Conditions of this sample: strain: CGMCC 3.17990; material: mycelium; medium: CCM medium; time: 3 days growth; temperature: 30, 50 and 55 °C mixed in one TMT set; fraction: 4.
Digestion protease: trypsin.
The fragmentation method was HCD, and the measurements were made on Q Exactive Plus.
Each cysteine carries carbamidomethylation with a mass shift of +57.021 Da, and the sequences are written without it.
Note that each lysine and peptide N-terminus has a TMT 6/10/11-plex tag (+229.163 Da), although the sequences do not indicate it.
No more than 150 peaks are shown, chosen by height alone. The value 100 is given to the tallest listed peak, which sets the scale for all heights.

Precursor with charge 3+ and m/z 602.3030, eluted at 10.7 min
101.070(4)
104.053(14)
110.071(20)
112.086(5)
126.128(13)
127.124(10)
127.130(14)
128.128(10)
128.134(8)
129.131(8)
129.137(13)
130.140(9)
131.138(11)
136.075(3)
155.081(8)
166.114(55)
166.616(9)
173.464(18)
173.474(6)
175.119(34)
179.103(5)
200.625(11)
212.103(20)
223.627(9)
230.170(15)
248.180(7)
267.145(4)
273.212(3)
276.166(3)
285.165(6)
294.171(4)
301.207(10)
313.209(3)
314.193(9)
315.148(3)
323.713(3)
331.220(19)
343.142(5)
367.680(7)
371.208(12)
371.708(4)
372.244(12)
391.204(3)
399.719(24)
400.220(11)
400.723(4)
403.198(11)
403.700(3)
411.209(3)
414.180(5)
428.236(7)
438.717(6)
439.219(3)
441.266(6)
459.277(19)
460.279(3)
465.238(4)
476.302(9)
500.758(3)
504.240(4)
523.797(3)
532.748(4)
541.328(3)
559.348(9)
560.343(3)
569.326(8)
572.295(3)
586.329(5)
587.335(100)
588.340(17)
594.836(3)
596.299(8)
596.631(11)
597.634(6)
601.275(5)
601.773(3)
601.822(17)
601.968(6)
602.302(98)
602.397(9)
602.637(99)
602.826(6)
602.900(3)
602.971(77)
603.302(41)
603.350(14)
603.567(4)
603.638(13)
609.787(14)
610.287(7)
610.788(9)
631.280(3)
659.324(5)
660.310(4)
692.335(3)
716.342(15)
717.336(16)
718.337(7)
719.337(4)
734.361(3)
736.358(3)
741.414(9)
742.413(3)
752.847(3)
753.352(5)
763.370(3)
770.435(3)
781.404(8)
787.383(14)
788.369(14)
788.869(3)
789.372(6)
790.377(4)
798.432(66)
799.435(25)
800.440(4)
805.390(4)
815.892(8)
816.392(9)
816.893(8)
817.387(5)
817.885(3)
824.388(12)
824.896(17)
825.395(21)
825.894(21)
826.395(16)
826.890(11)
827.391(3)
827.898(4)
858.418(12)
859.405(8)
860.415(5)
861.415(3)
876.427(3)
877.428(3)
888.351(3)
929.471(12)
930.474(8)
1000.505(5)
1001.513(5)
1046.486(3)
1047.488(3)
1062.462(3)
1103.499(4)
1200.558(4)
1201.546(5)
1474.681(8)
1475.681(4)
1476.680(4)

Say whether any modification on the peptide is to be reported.
Yes, list deamidation on N15.

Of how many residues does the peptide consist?
The peptide has 17 residues.

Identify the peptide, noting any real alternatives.
1) AASQPGGMAAGSSGN[+0.9840]RR (confidence 99%)

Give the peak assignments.
b4 587.335
precursor+++ M+1 602.637
precursor+++ 602.302
precursor+++ M+2 602.971
b7 798.432
y2++ 166.114
precursor+++ M+3 603.302
y1 175.119
b7 M+1 799.435
internal PGG 212.103
b3 459.277
y2 331.220
b4 M+1 588.340
y15++ 717.336
y7-H2O 716.342
cleaved tag 230.170
y13++ 609.787
y8-NH3 788.369
tag reporter 127.130
imm(M) 104.053
y8-H2O 787.383
tag reporter 129.137
tag reporter 126.128
b2 372.244
b8 929.471
y9-H2O 858.418
precursor-NH3+++ 596.631
y8++ 403.198
tag reporter 131.138
b1 301.207
tag reporter 127.124
tag reporter 128.128
y2-NH3 314.193
b16++ M+1 816.392
y13++ M+2 610.788
tag reporter 130.140
y3++ 223.627
b6 741.414
y2++ M+1 166.616
tag reporter 128.134
y9-NH3 859.405
b16++ 815.892
internal PG 155.081
b7-NH3 781.404
b4-H2O 569.326
b16++ M+2 816.893
tag reporter 129.131
b8 M+1 930.474
precursor-H2O+++ 596.299
b15 1474.681
y13++ M+1 610.287
y3-H2O 428.236
y7++ 367.680
y8-NH3 M+1 789.372
y9++ 438.717
b3-H2O 441.266
y9-NH3 M+1 860.415
b9 M+1 1001.513
internal PGGMA 414.180
internal PGGM 343.142
imm(R-NH3) 112.086
b9 1000.505
y16++ M+1 753.352
y13-NH3 1201.546
y6-H2O 659.324
y8 805.390
b7 M+2 800.440
y8-NH3 M+2 790.377
imm(Q) 101.070
b15 M+1 1475.681
y10++ 504.240
y11++ 532.748
y13-H2O 1200.558
y6-NH3 660.310
b15 M+2 1476.680
y12-H2O 1103.499
y9 876.427
y5-H2O 572.295
y11-H2O M+1 1047.488
y9 M+1 877.428
a7 770.435
a1 273.212
y9++ M+1 439.219
y7 734.361
y8++ M+1 403.700
y11-H2O 1046.486
y2-H2O 313.209
y16++ 752.847
b6 M+1 742.413
b3 M+1 460.279
y9-NH3 M+2 861.415

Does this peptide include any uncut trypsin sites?
1 left uncut: after R16.

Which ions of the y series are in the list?
y1, y2, y3, y7, y8, y9, y10, y11, y13, y15 and y16.

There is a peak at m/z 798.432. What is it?
m/z 798.432 represents b7, namely the first 7 residues (AASQPGG), charge 1+.